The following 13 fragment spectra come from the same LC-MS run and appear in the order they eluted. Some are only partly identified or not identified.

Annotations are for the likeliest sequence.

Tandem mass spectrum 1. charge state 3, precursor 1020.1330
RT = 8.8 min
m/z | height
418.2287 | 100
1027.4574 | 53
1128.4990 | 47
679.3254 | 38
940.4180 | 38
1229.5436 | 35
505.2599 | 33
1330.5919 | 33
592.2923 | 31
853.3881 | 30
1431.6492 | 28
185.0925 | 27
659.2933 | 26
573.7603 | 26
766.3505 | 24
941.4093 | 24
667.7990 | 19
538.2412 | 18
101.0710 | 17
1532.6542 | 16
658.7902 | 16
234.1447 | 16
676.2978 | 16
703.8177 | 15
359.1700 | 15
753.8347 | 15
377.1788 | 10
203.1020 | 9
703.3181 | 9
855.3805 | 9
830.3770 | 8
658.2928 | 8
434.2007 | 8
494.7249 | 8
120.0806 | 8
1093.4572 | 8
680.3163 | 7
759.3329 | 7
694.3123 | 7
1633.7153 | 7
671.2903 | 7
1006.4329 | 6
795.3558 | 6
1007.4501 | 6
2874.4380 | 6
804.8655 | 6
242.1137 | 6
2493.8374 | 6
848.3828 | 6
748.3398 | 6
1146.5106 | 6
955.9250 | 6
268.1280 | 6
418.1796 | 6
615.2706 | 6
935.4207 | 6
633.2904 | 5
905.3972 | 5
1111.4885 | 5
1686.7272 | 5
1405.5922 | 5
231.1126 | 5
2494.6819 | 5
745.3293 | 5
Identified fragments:
101.0710 → immonium Q
120.0806 → immonium F
185.0925 → internal SP
203.1020 → internal TT
231.1126 → b2-H2O
234.1447 → y2
359.1700 → b3-H2O
377.1788 → b3
418.2287 → y4
434.2007 → b4
505.2599 → y5
592.2923 → y6
615.2706 → y13²⁺
658.2928 → b8-H2O
659.2933 → b8-H2O iso1
676.2978 → b8
679.3254 → y7
748.3398 → y8-H2O
759.3329 → b9-H2O
766.3505 → y8
830.3770 → b10-H2O
848.3828 → b10
853.3881 → y9
935.4207 → b11
940.4180 → y10
1027.4574 → y11
1111.4885 → y12-NH3
1128.4990 → y12
1146.5106 → b14-H2O
1229.5436 → y13
1330.5919 → y14
1431.6492 → y15
1633.7153 → y17
Candidate peptides:
1. FTQGGGGATASASATSATTTTTTSSSSSSSPSSK via the M+2 peak, probability 99%
Stretches of unproven order: F1-Q3, G5-A8, T9-A10, A12-A17, P31-S32, S33-K34

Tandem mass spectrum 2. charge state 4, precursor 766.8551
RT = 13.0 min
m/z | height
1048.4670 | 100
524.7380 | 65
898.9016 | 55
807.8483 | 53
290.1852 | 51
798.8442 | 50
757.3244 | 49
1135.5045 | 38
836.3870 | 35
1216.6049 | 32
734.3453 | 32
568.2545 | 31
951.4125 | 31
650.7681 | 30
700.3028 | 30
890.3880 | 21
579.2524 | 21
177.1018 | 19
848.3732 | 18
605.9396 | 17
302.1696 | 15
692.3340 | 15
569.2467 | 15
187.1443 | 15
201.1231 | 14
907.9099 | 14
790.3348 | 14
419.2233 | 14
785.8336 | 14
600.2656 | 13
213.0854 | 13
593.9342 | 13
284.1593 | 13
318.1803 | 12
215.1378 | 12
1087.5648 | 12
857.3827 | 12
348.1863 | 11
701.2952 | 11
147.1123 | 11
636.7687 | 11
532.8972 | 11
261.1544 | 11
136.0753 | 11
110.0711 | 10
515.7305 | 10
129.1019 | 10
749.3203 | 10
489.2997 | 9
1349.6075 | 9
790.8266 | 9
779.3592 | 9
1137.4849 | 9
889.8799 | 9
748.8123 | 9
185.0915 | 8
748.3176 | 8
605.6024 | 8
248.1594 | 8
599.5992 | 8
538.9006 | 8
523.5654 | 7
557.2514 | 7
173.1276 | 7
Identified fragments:
110.0711 → immonium H
129.1019 → y1-H2O
136.0753 → immonium Y
147.1123 → y1
173.1276 → internal TV-CO
185.0915 → internal SP
187.1443 → internal TL-CO
201.1231 → internal TV
213.0854 → internal PD
215.1378 → internal TL
261.1544 → y3
284.1593 → internal TVT-H2O
302.1696 → internal TVT
348.1863 → y4
419.2233 → y5
515.7305 → y11-H2O²⁺
524.7380 → y11²⁺
538.9006 → b14³⁺
568.2545 → y12²⁺
579.2524 → y6
605.6024 → b16³⁺
605.9396 → b16³⁺ iso1
650.7681 → b11²⁺
692.3340 → y7
700.3028 → b12²⁺
748.3176 → b13-H2O²⁺
748.8123 → b13-NH3²⁺
749.3203 → b13-NH3²⁺ iso1
757.3244 → b13²⁺
798.8442 → b14-H2O²⁺
807.8483 → b14²⁺
836.3870 → y9
848.3732 → b15-H2O²⁺
857.3827 → b15²⁺
898.9016 → b16-H2O²⁺
907.9099 → b16²⁺
951.4125 → y10
1048.4670 → y11
1135.5045 → y12
Candidate peptides:
1. C[Carbamidomethyl]NHTLTDHTGYVNTVTISPDGSLC[Carbamidomethyl]ASGGK via the M+2 peak, probability 99%
Stretches of unproven order: C1-Y11, G21-S22

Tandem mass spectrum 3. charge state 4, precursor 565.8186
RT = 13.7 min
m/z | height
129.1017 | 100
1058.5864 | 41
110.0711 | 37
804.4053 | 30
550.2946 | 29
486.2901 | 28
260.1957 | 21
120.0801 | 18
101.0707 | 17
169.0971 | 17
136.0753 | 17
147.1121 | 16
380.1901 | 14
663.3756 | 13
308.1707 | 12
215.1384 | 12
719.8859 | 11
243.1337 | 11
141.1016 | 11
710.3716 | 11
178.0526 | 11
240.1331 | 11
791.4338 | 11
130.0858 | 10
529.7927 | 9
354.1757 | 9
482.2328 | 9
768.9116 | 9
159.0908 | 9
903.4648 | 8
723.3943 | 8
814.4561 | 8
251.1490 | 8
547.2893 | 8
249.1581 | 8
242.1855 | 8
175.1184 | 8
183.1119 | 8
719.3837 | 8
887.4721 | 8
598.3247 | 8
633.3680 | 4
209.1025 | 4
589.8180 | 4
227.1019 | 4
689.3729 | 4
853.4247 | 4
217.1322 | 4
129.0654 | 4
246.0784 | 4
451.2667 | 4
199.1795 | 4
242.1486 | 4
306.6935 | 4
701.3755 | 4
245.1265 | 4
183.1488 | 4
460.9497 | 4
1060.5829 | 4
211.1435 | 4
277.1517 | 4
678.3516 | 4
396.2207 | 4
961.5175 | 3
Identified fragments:
101.0707 → immonium Q
110.0711 → immonium H
120.0801 → immonium F
129.1017 → y1-H2O
130.0858 → y1-NH3
147.1121 → y1
240.1331 → internal PAA
242.1855 → b2
260.1957 → y2
354.1757 → internal PAAN
380.1901 → internal ELH
482.2328 → internal PAANQ
486.2901 → y4
529.7927 → y9²⁺
589.8180 → y10-NH3²⁺
598.3247 → y10²⁺
701.3755 → y6
710.3716 → y12-H2O²⁺
719.3837 → y12²⁺
719.8859 → y12²⁺ iso1
723.3943 → b13²⁺
768.9116 → y13²⁺
814.4561 → y7
887.4721 → b16²⁺
961.5175 → y8
1058.5864 → y9
Candidate peptides:
1. IKPAANQVELHPFLSQPELK via the M+1 peak, probability 99%
Stretches of unproven order: I1-K2, P3-Q7, E9-L10, S15-Q16, P17-E18

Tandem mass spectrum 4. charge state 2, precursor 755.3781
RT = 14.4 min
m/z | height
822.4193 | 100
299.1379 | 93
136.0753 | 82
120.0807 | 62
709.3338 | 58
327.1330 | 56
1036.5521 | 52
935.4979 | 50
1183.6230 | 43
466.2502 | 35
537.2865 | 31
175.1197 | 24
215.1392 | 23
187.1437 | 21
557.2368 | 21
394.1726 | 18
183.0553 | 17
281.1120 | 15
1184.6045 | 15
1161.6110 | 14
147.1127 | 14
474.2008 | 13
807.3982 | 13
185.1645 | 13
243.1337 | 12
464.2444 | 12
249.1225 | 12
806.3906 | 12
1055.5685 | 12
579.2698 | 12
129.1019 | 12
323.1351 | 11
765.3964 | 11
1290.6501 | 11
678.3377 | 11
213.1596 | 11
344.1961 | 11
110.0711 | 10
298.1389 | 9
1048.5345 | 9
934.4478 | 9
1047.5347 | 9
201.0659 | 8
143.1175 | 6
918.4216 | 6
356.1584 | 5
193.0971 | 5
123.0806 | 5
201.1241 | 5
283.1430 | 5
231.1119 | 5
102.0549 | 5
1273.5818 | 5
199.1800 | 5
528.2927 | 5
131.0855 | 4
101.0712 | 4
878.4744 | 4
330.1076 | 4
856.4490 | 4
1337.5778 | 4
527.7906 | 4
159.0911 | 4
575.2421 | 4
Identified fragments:
110.0711 → immonium H
120.0807 → immonium F
136.0753 → immonium Y
175.1197 → y1
187.1437 → internal TI-CO
215.1392 → internal TI
231.1119 → internal FT-H2O
249.1225 → internal FT
299.1379 → a2
327.1330 → b2
466.2502 → y4
474.2008 → b3
537.2865 → y5
557.2368 → b4-H2O
575.2421 → b4
709.3338 → y6
822.4193 → y7
935.4979 → y8
1036.5521 → y9
1183.6230 → y10
Candidate peptides:
1. YYFTIID[Carbamidomethyl]APGHR, probability 90%
Precursor error: +0.3 ppm
Stretches of unproven order: P9-H11

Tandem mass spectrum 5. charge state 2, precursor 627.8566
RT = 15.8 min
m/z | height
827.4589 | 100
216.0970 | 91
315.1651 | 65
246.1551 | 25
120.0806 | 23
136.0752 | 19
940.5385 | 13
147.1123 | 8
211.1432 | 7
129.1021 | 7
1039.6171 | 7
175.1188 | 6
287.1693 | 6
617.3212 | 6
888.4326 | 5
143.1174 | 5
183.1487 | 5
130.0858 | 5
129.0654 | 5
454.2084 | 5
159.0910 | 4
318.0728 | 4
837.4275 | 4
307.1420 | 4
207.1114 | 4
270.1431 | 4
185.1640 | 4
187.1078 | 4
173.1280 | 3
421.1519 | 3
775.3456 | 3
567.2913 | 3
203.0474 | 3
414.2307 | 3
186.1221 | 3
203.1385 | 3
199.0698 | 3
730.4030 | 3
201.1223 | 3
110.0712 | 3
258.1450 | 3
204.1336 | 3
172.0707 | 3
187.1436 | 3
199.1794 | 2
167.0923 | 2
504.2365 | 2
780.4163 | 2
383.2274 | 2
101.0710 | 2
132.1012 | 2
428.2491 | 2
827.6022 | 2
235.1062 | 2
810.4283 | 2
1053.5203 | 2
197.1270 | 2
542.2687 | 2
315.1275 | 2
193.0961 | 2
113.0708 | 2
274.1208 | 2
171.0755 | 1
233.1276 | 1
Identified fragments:
175.1188 → y1
183.1487 → internal IP-CO
199.0698 → b2-NH3
211.1432 → internal IP
216.0970 → b2
246.1551 → y2
287.1693 → a3
315.1651 → b3
414.2307 → y7²⁺
428.2491 → b4
504.2365 → y4
617.3212 → y5
730.4030 → y6
810.4283 → y7-NH3
827.4589 → y7
940.5385 → y8
1039.6171 → y9
Candidate peptides:
1. TNVIPIIE[Methyl]DAR, probability 85%
Precursor error: +0.6 ppm
Stretches of unproven order: T1-N2, E8-D9

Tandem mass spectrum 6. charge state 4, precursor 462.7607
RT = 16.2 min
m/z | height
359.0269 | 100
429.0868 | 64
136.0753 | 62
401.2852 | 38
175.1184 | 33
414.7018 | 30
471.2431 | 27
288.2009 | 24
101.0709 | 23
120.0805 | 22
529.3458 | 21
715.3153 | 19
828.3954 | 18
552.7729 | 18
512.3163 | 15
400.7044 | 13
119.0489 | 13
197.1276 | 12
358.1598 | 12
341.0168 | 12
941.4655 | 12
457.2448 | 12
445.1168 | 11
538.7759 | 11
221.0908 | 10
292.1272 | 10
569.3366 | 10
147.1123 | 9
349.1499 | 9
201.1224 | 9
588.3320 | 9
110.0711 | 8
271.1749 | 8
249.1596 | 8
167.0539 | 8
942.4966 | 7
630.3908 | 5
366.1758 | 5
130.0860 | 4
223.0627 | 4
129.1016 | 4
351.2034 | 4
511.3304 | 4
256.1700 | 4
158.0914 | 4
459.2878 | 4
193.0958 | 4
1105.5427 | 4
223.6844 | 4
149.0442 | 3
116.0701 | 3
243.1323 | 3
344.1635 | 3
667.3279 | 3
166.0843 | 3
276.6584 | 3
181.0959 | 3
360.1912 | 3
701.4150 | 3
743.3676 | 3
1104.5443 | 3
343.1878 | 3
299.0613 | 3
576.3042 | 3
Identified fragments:
101.0709 → immonium Q
110.0711 → immonium H
136.0753 → immonium Y
158.0914 → y1-NH3
175.1184 → y1
201.1224 → a2
271.1749 → y2-NH3
288.2009 → y2
358.1598 → b6²⁺
366.1758 → b3
401.2852 → y3
414.7018 → b7²⁺
471.2431 → b8²⁺
511.3304 → y4-H2O
512.3163 → y4-NH3
529.3458 → y4
552.7729 → b9²⁺
630.3908 → y5
715.3153 → b6
828.3954 → b7
1104.5443 → b9
1105.5427 → b9 iso1
Candidate peptides:
1. VEHPDHLIYITQLLR via the M+1 peak, probability 99%
Stretches of unproven order: V1-H3, P4-H6

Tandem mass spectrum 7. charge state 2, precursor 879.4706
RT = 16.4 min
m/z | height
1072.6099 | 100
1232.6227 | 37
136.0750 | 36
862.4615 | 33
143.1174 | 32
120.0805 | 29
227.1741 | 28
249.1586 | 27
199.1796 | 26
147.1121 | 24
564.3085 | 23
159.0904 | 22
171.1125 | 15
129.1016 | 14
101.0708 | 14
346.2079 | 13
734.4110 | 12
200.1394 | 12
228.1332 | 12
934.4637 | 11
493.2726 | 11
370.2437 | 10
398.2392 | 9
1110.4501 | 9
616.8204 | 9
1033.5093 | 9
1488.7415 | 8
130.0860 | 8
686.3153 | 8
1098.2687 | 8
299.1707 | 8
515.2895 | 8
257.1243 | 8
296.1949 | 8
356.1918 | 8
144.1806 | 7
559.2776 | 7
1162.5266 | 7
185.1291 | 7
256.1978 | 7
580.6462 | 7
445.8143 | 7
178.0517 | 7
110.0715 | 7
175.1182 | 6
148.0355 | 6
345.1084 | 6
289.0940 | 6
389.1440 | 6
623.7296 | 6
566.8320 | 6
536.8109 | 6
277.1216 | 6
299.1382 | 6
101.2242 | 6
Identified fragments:
101.0708 → immonium Q
120.0805 → immonium F
129.1016 → y1-H2O
130.0860 → y1-NH3
143.1174 → a2
147.1121 → y1
171.1125 → b2
228.1332 → internal VGA
257.1243 → internal GAQ
289.0940 → internal QC[Carbamidomethyl]
299.1707 → internal LGAG
346.2079 → y3
356.1918 → internal VGAQ
370.2437 → a5
398.2392 → b5
493.2726 → y4
536.8109 → y11²⁺
564.3085 → y5
616.8204 → y12²⁺
686.3153 → b7
734.4110 → y7
862.4615 → y9
1072.6099 → y11
1232.6227 → y12
1488.7415 → y15
Candidate peptides:
1. GIVGAQC[Carbamidomethyl]PLGAGIAFAQK, probability 99%
Precursor error: -1.6 ppm
Specificity: one end was not made by the enzyme
Stretches of unproven order: G1-I2, G4-A5, P8-L9, G10-A11, G12-I13, A16-Q17

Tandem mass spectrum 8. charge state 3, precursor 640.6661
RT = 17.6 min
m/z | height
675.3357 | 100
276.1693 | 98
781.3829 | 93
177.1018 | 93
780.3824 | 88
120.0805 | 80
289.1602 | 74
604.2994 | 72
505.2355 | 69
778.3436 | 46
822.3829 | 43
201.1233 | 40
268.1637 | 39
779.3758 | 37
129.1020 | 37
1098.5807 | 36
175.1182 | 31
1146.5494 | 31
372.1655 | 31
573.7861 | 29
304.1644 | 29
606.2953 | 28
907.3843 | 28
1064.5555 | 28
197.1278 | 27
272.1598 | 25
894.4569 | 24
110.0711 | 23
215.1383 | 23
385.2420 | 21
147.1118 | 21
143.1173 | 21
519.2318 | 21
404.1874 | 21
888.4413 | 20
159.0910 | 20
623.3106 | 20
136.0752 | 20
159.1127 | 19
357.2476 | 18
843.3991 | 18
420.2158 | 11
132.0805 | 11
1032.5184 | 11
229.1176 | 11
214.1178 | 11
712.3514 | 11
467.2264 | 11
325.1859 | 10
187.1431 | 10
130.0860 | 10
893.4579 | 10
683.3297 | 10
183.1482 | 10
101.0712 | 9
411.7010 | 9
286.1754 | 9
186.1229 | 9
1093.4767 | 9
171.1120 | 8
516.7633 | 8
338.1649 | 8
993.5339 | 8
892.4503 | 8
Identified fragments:
110.0711 → immonium H
120.0805 → immonium F
136.0752 → immonium Y
143.1173 → internal VA-CO
171.1120 → internal VA
175.1182 → y1
177.1018 → a1
186.1229 → internal NV-CO
201.1233 → internal VT
214.1178 → internal NV
272.1598 → internal AVT
276.1693 → a2
289.1602 → y3
304.1644 → b2
325.1859 → internal PIN
338.1649 → b5²⁺
372.1655 → internal YAH
404.1874 → y4
411.7010 → b6²⁺
467.2264 → b3
505.2355 → y5
516.7633 → b8²⁺
519.2318 → internal YAHF
573.7861 → b9²⁺
604.2994 → y6
623.3106 → b10²⁺
675.3357 → b5
822.3829 → b6
888.4413 → y9
1032.5184 → b8
1098.5807 → y11
1146.5494 → b9
Candidate peptides:
1. [Carbamidomethyl]-FVYAHFPINVAVTDGGR, probability 60%

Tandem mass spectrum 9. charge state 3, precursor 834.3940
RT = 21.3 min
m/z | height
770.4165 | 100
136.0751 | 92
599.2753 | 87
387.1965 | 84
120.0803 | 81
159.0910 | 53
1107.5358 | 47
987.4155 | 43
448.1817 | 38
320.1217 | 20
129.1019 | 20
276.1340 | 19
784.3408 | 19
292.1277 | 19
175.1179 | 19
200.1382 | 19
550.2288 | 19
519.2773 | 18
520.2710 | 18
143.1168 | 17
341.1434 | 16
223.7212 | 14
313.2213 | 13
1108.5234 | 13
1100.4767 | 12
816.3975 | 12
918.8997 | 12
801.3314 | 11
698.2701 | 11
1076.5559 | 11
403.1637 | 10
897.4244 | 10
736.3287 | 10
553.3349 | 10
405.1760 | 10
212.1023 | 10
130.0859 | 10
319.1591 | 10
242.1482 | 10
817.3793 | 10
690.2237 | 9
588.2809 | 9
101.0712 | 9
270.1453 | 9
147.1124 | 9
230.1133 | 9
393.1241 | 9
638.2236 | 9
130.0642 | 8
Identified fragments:
101.0712 → immonium Q
120.0803 → immonium F
159.0910 → immonium W
175.1179 → y1
242.1482 → internal GAL
276.1340 → b2
341.1434 → internal PNE
387.1965 → y3
405.1760 → b3
599.2753 → y5
801.3314 → y7
987.4155 → y8
Candidate peptides:
1. FQEVPNEGALSDILWSDPDPDR via the M+1 peak, probability 90%
Stretches of unproven order: F1-Q2, V4-L14, S16-D17, P18-D19, P20-D21

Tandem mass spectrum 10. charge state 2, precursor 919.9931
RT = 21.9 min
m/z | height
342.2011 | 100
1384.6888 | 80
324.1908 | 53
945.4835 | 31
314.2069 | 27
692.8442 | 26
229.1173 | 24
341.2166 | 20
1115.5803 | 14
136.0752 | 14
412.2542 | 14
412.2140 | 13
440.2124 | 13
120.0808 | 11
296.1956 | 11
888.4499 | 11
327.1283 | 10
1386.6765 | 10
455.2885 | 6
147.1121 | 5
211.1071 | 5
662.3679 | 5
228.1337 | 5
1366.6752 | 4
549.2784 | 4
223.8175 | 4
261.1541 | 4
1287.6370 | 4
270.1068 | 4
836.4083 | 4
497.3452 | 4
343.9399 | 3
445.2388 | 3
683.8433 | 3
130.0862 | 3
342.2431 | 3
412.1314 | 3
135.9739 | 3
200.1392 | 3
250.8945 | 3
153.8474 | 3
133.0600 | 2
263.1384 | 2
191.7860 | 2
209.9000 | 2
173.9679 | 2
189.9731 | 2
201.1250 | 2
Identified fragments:
130.0862 → y1-NH3
147.1121 → y1
201.1250 → a2
211.1071 → b2-H2O
228.1337 → internal GIG
229.1173 → b2
270.1068 → internal PGD
314.2069 → a3
324.1908 → b3-H2O
327.1283 → internal PGDG
342.2011 → b3
440.2124 → internal PGDGI
455.2885 → b4
662.3679 → y6
683.8433 → y14-H2O²⁺
692.8442 → y14²⁺
945.4835 → y9
1115.5803 → y11
1287.6370 → y13
1366.6752 → y14-H2O
1384.6888 → y14
Candidate peptides:
1. [Formyl]-VTLIPGDGIGPEISESVK, probability 85%
Precursor error: +2.4 ppm
Stretches of unproven order: V1-T2, G6-D7, G8-I9, G10-E12, I13-V17

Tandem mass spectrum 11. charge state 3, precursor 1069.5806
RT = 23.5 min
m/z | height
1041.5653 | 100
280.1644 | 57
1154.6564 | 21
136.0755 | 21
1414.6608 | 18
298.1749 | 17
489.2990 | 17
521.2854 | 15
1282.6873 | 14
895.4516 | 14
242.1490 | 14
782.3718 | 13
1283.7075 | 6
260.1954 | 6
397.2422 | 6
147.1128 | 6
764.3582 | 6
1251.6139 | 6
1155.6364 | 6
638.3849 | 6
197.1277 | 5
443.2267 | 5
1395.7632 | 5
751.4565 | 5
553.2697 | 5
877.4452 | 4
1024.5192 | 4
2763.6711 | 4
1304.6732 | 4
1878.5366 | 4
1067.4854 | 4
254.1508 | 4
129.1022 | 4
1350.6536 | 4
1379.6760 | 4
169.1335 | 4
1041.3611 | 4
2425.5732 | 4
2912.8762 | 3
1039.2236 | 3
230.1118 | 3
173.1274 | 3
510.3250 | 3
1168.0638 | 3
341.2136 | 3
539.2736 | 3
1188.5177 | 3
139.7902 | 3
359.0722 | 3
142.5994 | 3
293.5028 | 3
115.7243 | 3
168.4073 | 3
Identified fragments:
129.1022 → a2
136.0755 → immonium Y
147.1128 → y1
169.1335 → internal PV-CO
197.1277 → internal PV
230.1118 → internal TQ
242.1490 → internal IQ
260.1954 → y2
280.1644 → internal PVT-H2O
298.1749 → internal PVT
341.2136 → internal VIQ
397.2422 → internal PVTV
489.2990 → y4
510.3250 → internal PVTVI
521.2854 → y9²⁺
553.2697 → internal PNNQV
638.3849 → internal PVTVIQ
764.3582 → b7-H2O
782.3718 → b7
877.4452 → b8-H2O
895.4516 → b8
1024.5192 → y9-NH3
1041.5653 → y9
1067.4854 → b10
1154.6564 → y10
1251.6139 → b12
1282.6873 → y11
1395.7632 → y12
1414.6608 → b13
Candidate peptides:
1. VGM[Oxidation]LTTYIGDIAYPVTVIQLPNNQVTQIK via the M+1 peak, probability 90%
Stretches of unproven order: V1-Y7, G9-D10, I11-A12, P14-V17, P21-V25, T26-Q27

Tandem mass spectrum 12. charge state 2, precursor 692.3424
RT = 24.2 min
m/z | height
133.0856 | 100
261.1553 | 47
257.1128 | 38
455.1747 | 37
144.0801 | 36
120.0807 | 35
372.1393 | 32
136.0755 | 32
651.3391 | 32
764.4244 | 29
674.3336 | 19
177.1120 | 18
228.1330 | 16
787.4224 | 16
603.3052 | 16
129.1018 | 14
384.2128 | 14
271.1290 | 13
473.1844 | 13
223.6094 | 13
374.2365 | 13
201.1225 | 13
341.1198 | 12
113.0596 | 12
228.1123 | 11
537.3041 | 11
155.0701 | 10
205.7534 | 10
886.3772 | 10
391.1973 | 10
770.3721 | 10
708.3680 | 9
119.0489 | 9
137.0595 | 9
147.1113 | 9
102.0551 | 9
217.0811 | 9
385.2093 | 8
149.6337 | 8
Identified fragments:
120.0807 → immonium F
129.1018 → y1-H2O
136.0755 → immonium Y
147.1113 → y1
217.0811 → internal DT
228.1330 → internal IN
257.1128 → b2
261.1553 → y2
372.1393 → b3
374.2365 → y3
391.1973 → internal INY
455.1747 → b4-H2O
473.1844 → b4
537.3041 → y4
651.3391 → y5
764.4244 → y6
Candidate peptides:
1. [Formyl]-DLDTFINYINK, probability 90%
Precursor error: -1.1 ppm
Stretches of unproven order: D1-L2

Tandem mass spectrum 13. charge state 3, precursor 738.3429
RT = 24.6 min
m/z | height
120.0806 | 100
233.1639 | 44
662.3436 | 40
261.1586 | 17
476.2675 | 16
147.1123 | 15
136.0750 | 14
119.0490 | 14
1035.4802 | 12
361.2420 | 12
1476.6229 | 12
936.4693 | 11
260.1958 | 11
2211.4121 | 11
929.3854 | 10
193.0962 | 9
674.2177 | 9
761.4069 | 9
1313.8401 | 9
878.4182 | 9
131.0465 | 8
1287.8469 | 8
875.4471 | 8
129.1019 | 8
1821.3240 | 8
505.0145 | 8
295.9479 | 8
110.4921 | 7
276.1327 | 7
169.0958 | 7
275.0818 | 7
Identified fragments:
120.0806 → immonium F
129.1019 → y1-H2O
136.0750 → immonium Y
147.1123 → y1
233.1639 → a2
260.1958 → y2
261.1586 → b2
276.1327 → internal FAG
361.2420 → y3
476.2675 → y4
662.3436 → y5
761.4069 → y6
875.4471 → y7
929.3854 → b8
1035.4802 → y8
Candidate peptides:
1. FLFAGYDDFTC[Carbamidomethyl]NVWDTLK via the M+1 peak, probability 99%
Stretches of unproven order: F1-L2, F3-D8, F9-T10

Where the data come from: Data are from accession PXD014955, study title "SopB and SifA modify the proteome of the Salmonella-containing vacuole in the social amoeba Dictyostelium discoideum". The study's record names Dictyostelium discoideum and Salmonella enterica subsp. enterica serovar Typhimurium str. 14028S. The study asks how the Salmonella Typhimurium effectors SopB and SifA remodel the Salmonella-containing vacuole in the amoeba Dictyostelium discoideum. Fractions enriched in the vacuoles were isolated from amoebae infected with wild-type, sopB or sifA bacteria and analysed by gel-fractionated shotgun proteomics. Vacuole-enriched fractions run on NuPAGE 4-12% gel, each lane cut into 10 slices, reduced, alkylated, in-gel trypsin digestion, C18 desalting; nano-LC (EASY-nLC 1000, 15 cm C18, 30 min gradient) on Q Exactive Plus, DDA top-10 HCD. Sample conditions: fraction: gel slice 7. enzyme=trypsin. Fragmentation was carried out by HCD.